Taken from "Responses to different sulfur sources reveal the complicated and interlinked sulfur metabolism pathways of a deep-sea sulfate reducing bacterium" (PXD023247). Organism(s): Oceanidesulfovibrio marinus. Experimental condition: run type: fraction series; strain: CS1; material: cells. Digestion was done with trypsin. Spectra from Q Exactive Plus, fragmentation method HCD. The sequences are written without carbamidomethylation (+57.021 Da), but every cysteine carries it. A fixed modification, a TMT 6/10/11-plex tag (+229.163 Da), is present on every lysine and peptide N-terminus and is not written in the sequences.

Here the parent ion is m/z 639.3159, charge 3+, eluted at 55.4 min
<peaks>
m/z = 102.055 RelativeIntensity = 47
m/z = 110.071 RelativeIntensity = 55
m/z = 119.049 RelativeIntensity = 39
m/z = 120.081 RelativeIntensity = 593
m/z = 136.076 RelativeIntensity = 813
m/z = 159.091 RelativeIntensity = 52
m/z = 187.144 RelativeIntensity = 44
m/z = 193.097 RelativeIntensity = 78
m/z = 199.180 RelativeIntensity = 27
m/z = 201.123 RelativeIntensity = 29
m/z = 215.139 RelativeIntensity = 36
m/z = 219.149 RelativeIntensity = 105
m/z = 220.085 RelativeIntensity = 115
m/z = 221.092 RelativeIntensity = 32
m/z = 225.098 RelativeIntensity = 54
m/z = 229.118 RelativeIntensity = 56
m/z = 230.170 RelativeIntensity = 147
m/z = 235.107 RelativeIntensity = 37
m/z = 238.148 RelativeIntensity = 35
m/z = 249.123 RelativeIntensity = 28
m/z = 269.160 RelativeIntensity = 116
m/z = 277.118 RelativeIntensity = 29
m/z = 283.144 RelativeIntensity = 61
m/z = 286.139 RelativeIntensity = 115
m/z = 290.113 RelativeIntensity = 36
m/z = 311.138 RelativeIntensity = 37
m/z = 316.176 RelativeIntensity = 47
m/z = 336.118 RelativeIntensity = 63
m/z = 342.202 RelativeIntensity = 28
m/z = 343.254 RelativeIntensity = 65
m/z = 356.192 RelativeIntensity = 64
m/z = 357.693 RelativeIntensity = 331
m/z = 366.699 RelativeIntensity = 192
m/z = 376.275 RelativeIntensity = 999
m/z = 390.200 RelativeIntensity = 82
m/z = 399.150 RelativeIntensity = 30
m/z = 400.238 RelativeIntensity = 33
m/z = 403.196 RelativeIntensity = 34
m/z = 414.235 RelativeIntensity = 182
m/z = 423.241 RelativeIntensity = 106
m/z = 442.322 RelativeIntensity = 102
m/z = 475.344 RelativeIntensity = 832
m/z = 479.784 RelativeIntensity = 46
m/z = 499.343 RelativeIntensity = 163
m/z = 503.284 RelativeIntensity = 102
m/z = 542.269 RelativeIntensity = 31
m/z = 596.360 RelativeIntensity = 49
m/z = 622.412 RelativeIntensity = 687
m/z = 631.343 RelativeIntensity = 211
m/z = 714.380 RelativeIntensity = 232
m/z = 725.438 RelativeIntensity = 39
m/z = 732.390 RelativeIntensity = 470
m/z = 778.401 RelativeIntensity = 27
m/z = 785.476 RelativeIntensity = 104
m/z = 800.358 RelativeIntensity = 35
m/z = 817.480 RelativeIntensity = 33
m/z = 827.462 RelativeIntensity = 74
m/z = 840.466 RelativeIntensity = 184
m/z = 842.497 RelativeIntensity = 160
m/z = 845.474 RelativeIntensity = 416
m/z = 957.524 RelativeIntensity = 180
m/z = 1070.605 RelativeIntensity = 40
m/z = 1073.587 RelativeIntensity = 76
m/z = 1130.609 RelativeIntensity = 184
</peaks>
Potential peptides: {"IVGPEDFEEEWSHL": "firm"}
Monoisotopic mass: 1914.9202 Da
Error: +2.9 ppm
Explained intensity: 18%
Protein: Acetoin utilization protein (DQK91_17245, A0A6P1ZGC8)
Taxon: Oceanidesulfovibrio marinus
Observed mass: 1914.926 Da
Fragment ions: 102.06 immonium E; 110.07 immonium H; 120.08 immonium F; 159.09 immonium W; 230.17 intact tag; 269.16 y2; 343.25 b1; 356.19 y3; 442.32 b2; 499.34 b3; 542.27 y4; 725.44 b5; 800.36 y6; 840.47 b6
Probably co-isolated: CIQTLIDGYFVK (3+), giving 376.28 y1; 475.34 y2; 503.28 b2; 622.41 y3; 631.34 b3; 732.39 b4; 785.48 y4; 842.50 y5; 845.47 b5; 957.52 y6; 1070.61 y7; 1073.59 b7; 1130.61 b8